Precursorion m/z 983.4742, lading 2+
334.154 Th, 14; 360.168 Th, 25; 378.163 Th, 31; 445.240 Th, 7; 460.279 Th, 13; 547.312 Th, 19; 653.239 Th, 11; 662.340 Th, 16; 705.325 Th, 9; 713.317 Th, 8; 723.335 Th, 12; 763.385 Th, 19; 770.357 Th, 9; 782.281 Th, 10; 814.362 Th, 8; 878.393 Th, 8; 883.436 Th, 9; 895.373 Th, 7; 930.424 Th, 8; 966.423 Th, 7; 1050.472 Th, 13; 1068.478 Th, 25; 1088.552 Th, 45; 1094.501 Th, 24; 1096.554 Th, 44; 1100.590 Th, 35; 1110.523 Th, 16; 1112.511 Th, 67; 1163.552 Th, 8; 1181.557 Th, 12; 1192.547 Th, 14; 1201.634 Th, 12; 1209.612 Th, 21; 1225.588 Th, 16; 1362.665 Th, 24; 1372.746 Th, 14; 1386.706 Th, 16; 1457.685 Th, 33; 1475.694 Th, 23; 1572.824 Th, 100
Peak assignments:
- 1112.511: y10
- 1457.685: y13-H2O
- 1094.501: y10-H2O
- 1475.694: y13
- 763.385: y7
- 547.312: y5
- 662.340: y6
- 1225.588: y11
- 460.279: y4
- 723.335: b6-H2O
- 653.239: int PD[Cation:Al]LTDS
Potential peptides:
* FETLSYLPDLTDSELAK plus an aluminium ion in place of three protons (+23.958 Da), site not determined [90%]
Measured neutral mass: 1964.934 Da

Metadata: Organism of origin: Arabidopsis thaliana. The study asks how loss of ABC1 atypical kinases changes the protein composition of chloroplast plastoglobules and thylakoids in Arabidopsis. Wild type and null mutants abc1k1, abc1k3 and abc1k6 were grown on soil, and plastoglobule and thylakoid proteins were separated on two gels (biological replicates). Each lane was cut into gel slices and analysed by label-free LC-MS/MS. Recorded for this sample: strain: Col-0; time: 2.5 weeks growth; medium: soil, 16 hour photoperiod. The proteins underwent trypsin digestion. Instrument for these spectra: Q Exactive.